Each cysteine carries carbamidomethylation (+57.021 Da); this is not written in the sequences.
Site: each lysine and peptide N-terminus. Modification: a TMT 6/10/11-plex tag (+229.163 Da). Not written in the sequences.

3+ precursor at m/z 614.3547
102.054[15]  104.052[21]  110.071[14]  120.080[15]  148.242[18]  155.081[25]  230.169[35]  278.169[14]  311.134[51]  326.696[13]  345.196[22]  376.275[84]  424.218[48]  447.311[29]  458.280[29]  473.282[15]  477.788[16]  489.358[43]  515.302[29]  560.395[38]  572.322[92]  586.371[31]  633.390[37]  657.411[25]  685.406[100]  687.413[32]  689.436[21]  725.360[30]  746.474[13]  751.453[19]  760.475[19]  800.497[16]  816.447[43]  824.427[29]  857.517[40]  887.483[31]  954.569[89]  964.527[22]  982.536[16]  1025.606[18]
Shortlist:
  DLNIMAPGLTIQAVR, near certain
Elemental formula: C78[13C]4H142N21[15N]O23S
Cleavages seen: 11 of 14
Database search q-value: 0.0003
Taxon: Felis catus
Measured neutral mass: 1840.042 Da
Residues the ladder does not order: Q12-R15
Peak identities: y4 at 473.282, y5 at 586.371, y6 at 687.413, y7 at 800.497, y8 at 857.517, y9 at 954.569, y9 2+ at 477.788, y10 at 1025.606, b1 at 345.196, b2 at 458.280, b3 at 572.322, b4 at 685.406, b5 at 816.447, b6 at 887.483, a4 at 657.411, int. PG at 155.081, imm. M at 104.052, tag ion at 230.169
Likely co-fragmented peptide: DLPPVSGSIIWAK [z=3] - y1 at 376.275, y2 at 447.311, y3 at 633.390, y4 at 746.474, b5 at 751.453, b8 at 982.536

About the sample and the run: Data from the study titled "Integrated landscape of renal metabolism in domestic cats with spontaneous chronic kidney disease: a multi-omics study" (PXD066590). Species sampled: Felis catus. The sample: material: kidney cortex. Enzyme: trypsin. Data acquired on Orbitrap Fusion Lumos.